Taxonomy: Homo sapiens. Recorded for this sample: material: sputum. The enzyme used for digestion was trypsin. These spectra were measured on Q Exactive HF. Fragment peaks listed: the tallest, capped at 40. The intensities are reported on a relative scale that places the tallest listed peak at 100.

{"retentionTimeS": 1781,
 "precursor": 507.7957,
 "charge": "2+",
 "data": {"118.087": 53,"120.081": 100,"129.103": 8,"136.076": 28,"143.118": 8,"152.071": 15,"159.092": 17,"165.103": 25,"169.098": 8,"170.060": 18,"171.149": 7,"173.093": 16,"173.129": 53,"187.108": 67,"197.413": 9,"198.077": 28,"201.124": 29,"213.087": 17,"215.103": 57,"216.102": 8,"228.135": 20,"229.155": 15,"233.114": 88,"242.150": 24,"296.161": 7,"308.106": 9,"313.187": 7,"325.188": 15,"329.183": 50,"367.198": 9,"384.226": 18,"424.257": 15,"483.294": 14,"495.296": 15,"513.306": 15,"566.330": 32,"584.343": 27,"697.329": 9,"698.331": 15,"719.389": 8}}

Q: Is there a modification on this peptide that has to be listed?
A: No.

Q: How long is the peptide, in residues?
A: Number of residues: 10.

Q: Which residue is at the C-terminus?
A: V, valine.

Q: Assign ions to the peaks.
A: 118.09 = y1 +V, 233.11 = y2 +D, 201.12 = b2 +TV, 329.18 = b3 +Q, 513.31 = b5 +IA, 584.34 = b6 +A, 215.10 = y2-H2O, 424.26 = b4-H2O, 495.30 = b5-H2O, 566.33 = b6-H2O, 173.13 = a2, 228.14 = int. VQ, 242.15 = int. QI, 313.19 = int. QIA, 384.23 = int. QIAA

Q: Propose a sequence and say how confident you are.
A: TVQIAAVVDV [99%]

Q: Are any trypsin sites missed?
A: No, none.

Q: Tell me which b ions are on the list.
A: b2, b3, b5 and b6.

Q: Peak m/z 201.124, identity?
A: m/z 201.124 is identified as b2, representing the first 2 residues (TV), charge 1+.